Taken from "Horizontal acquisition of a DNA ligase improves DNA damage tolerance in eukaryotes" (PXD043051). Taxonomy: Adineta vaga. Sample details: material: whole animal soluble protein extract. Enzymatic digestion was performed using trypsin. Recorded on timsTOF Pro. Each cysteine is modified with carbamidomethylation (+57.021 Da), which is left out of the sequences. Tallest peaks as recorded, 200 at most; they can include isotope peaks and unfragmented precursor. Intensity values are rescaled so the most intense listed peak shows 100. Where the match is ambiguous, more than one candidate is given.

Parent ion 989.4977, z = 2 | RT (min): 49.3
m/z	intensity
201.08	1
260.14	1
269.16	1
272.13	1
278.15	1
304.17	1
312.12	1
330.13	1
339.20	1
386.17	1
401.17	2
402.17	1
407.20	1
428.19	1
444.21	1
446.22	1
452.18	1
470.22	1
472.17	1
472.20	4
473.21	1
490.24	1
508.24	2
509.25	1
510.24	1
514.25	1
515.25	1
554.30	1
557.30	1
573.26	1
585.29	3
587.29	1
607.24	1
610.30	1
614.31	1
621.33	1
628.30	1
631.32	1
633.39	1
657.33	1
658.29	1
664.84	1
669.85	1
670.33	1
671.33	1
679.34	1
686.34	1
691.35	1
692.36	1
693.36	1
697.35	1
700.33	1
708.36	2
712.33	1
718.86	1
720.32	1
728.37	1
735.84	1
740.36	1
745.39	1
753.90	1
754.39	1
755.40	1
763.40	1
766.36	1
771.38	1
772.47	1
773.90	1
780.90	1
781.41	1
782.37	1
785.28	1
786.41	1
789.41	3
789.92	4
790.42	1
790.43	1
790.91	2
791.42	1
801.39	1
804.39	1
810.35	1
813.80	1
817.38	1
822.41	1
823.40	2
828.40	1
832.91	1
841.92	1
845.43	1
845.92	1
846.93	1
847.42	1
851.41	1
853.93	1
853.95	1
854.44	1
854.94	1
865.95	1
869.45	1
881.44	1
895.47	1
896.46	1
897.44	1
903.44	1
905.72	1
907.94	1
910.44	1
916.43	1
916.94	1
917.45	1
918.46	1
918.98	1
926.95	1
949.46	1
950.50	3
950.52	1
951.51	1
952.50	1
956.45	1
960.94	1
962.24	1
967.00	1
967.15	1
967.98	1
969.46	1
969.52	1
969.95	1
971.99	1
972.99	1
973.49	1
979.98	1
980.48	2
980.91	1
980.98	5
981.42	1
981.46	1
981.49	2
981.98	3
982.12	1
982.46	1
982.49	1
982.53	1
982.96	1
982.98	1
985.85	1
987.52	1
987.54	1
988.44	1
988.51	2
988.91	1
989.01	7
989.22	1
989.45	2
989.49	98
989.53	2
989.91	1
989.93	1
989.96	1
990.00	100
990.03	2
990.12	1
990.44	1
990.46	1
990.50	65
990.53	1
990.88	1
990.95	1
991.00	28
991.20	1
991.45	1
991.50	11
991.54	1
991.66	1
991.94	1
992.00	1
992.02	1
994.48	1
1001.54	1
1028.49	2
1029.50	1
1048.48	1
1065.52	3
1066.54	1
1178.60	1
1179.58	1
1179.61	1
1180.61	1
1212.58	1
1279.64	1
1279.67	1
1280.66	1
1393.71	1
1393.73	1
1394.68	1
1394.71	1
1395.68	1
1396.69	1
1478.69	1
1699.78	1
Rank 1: AAEEALNTLDKNSLTEMK
Reliability: 99%
PTMs: none
Formula: C82H140N22O32S
Calculated monoisotopic mass: 1976.9725 Da
Error: +4.2 ppm
Backbone bonds with an ion: 16 of 17
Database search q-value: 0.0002
Neutral mass: 1976.981 Da
Residues whose order the peaks leave open: none
Assigned peaks:
272.13  b3
278.15  y2
401.17  b4
402.17  b4 isotope
407.20  y3
444.21  a5
472.20  b5
473.21  b5 isotope
490.24  y4-H2O
508.24  y4
509.25  y4 isotope
557.30  a6
585.29  b6
621.33  y5
631.32  y11-H2O 2+
670.33  b13-H2O 2+
679.34  b13 2+
691.35  y6-NH3
697.35  y12 2+
708.36  y6
745.39  y13-NH3 2+
753.90  y13 2+
780.90  y14-NH3 2+
781.41  y14-NH3 2+ isotope
782.37  b8-H2O
786.41  b15 2+
789.41  y14 2+
789.92  y14 2+ isotope
790.42  y14 2+ 2nd isotope
804.39  y7-H2O
822.41  y7
841.92  b16-H2O 2+
845.43  y15-NH3 2+
853.93  y15 2+
895.47  b9-H2O
896.46  b9-H2O isotope
907.94  b17-NH3 2+
916.43  b17 2+
918.46  y16 2+
950.50  y8
980.48  parent-H2O 2+
980.98  parent-NH3 2+
989.49  parent 2+
1028.49  b10
1048.48  y9-NH3
1065.52  y9
1178.60  y10
1179.61  y10 isotope
1180.61  y10 2nd isotope
1279.67  y11
1280.66  y11 isotope
1393.71  y12
1394.71  y12 isotope